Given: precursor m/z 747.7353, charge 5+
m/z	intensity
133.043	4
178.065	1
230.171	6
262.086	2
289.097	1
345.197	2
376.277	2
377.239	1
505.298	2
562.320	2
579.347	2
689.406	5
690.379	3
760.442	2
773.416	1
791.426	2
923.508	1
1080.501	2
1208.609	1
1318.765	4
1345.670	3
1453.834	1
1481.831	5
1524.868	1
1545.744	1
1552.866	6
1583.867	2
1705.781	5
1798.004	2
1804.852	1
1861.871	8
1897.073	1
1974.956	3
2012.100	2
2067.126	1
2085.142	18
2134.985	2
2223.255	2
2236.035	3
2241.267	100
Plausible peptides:
  [TMT6plex]-FQGQTC[Carbamidomethyl]EMC[Carbamidomethyl]QTC[Carbamidomethyl]LGVC[Carbamidomethyl]AEHK[TMT6plex]EC[Carbamidomethyl]VQC[Carbamidomethyl]R, 99%
Modified residues: a TMT 6/10/11-plex tag on the N-terminus, carbamidomethylation on C6, carbamidomethylation on C9, carbamidomethylation on C12, carbamidomethylation on C16, a TMT 6/10/11-plex tag on K20, carbamidomethylation on C22 and carbamidomethylation on C25
Chemical formula: C144[13C]8H246N44[15N]2O49S7
Theoretical neutral mass: 3733.6426 Da
Precursor mass error: -0.7 ppm
Explained intensity: 24%
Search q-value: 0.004
Protein: Integrin beta-1 (ITGB1, P05556)
Position in protein: 625-650
Taxon: Homo sapiens
Measured neutral mass: 3733.640 Da
Peak identities: 133.043 = imm. C(cam); 230.171 = intact tag; 377.239 = b1; 505.298 = b2; 562.320 = b3; 690.379 = b4; 773.416 = b5-H2O; 791.426 = b5; 1080.501 = b7; 1208.609 = y7; 1345.670 = y8; 1545.744 = y10; 1705.781 = y11; 1804.852 = y12; 1861.871 = y13; 1974.956 = y14; 2134.985 = y15; 2236.035 = y16

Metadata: The sample was prepared from Homo sapiens. Sample details: strain: iPSC line with NKX2-1 GFP and SFTPC tdTomato reporters; material: iPSC-derived alveolar epithelial type 2 cells; genotype: doxycycline-inducible KRAS G12D in AAVS1; extract: whole proteome; tmt mix: doxycycline vs vehicle. Proteins were digested with trypsin. Instrument of acquisition: Q Exactive HF-X. Fragments with a clear isotope pattern were recalculated as singly charged ions.